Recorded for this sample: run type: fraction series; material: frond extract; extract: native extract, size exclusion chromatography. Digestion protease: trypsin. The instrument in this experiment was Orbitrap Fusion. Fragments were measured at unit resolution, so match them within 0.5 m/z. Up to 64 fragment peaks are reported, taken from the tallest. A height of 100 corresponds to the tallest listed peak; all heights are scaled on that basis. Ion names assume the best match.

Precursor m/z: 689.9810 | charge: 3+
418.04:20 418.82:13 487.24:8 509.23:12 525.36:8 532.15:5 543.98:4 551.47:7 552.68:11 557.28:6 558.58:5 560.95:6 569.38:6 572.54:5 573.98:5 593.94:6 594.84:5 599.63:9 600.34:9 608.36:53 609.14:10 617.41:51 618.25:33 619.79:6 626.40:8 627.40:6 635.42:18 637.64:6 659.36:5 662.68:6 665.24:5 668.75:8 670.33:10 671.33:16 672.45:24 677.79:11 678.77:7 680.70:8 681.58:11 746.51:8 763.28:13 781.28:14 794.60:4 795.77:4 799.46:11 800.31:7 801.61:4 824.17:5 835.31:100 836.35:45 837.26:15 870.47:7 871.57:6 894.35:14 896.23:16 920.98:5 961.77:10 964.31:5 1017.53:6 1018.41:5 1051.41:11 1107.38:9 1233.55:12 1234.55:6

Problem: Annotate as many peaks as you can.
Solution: y7 835.31 | y8 +E 964.31 | y9 +S 1051.41 | y10^2 +M(ox) 599.63 | y11^2 +A 635.42 | y16^2 920.98 | b5 557.28 | b6 +L 670.33 | b7 +E 799.46 | b8 +A 870.47 | b9 +M(ox) 1017.53 | b9^2 509.23 | b10^2 +S 552.68 | b11 +E 1233.55 | b11^2 617.41 | b16^2 896.23 | b7-18 781.28 | b11-18^2 608.36 | b7+i 800.31 | y7+i 836.35 | b9+i 1018.41 | b11+i 1234.55

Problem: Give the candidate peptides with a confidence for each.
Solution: KVEEALEAM(ox)SEPEAMEMK - confident, 99%

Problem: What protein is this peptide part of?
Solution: glycine--tRNA ligase (KP509_20G009400, A0A8T2SFW8), residues 471 to 488.

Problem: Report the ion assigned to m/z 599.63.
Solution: The ion y10^2 accounts for m/z 599.63: the last 10 residues (MSEPEAMEMK), charge 2+.

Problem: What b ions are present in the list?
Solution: b5, b6, b7, b8, b9, b10, b11 and b16.

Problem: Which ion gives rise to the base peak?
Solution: m/z 835.31 is due to y7, that is, the last 7 residues (PEAMEMK), charge 1+.